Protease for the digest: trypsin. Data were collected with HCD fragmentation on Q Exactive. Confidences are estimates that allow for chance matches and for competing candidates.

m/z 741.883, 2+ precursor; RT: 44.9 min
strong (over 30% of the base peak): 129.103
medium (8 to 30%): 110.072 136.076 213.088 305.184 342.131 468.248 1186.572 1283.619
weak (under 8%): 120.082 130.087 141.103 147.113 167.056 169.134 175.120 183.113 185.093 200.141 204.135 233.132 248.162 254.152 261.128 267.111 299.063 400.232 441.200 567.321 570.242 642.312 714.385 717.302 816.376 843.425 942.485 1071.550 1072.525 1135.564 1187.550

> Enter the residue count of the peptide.
The peptide is 13 residues long.

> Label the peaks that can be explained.
120.082: F immonium; 129.103: y1-H2O; 130.087: y1-NH3; 136.076: Y immonium; 147.113: y1; 183.113: b2-NH3; 200.141: b2; 248.162: y2; 305.184: y3; 342.131: int(PDE); 441.200: int(PDEV); 468.248: y4; 567.321: y5; 570.242: int(PDEVE); 642.312: y11²⁺; 714.385: y6; 843.425: y7; 942.485: y8; 1071.550: y9; 1186.572: y10; 1283.619: y11

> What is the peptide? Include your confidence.
AKPDEVEFVYGTK (very high)